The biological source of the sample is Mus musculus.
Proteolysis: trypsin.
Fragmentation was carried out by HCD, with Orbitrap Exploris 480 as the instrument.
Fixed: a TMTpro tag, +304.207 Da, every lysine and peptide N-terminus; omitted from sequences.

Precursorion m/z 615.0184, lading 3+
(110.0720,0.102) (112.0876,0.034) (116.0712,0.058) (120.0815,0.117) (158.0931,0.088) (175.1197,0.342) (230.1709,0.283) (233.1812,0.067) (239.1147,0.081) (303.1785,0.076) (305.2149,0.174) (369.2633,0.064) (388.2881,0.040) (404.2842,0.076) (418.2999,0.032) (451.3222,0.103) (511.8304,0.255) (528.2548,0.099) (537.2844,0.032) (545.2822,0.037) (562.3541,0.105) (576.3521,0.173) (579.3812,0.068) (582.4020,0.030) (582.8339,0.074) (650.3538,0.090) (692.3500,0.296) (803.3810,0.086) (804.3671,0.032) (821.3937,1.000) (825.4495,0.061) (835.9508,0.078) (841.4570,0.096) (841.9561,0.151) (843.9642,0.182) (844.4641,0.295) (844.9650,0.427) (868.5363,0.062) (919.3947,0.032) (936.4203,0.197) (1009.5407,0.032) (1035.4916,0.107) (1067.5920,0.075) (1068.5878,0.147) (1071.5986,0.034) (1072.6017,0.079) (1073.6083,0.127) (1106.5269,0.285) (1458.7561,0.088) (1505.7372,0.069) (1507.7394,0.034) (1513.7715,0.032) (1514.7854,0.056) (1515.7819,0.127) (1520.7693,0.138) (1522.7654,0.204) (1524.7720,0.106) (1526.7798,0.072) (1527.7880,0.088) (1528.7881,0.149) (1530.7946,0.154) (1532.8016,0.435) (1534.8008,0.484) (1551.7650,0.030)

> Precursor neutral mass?
1842.033 Da = 3 × (m/z − 1.00728).

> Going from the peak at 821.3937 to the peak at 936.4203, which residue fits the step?
The residue matching the gap of 115.0266 is aspartate (D), residue mass 115.0269.

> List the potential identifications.
KAVDEFNQQR, almost certain, 99%

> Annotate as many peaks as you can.
175.1197 -> y1 | 303.1785 -> y2 | 545.2822 -> y4 | 692.3500 -> y5 | 821.3937 -> y6 | 936.4203 -> y7 | 1035.4916 -> y8 | 1106.5269 -> y9 | 369.2633 -> b1++ | 511.8304 -> b4++ | 576.3521 -> b5++ | 158.0931 -> y1-NH3 | 528.2548 -> y4-NH3 | 803.3810 -> y6-H2O | 804.3671 -> y6-NH3 | 919.3947 -> y7-NH3 | 112.0876 -> Imm-R-NH3 | 120.0815 -> Imm-F | 305.2149 -> cleaved tag

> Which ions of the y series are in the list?
y1, y2, y4, y5, y6, y7, y8 and y9.

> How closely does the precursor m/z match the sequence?
From the calculated m/z, 615.0154, an error of +4.8 ppm follows.